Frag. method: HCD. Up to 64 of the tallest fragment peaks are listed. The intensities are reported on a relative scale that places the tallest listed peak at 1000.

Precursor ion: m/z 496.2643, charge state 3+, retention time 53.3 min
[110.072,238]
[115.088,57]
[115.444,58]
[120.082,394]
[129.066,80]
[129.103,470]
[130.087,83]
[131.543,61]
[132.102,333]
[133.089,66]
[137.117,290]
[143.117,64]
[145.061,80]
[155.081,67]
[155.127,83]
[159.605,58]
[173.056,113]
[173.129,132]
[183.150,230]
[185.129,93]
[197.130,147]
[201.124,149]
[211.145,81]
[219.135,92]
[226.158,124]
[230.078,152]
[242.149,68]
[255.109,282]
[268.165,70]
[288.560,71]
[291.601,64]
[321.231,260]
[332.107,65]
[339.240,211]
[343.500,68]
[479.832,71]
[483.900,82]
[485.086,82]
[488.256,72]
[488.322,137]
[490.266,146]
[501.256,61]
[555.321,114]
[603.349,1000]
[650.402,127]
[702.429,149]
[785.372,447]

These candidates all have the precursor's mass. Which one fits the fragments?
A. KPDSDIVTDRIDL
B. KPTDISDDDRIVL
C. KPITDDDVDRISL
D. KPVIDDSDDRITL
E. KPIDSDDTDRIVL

Answer: C
How many b and y ions match? 2 for A, 3 for B, 8 for C, 2 for D and 3 for E.

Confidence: 99%
Peak assignments: y1 132.102, y2 219.135, y4 488.322, y5 603.349, b2 226.158, b3 339.240, b5 555.321, b7 785.372, y2-H2O 201.124, b3-H2O 321.231, parent-H2O+++ 490.266, int(PI-CO) 183.150, int(PI) 211.145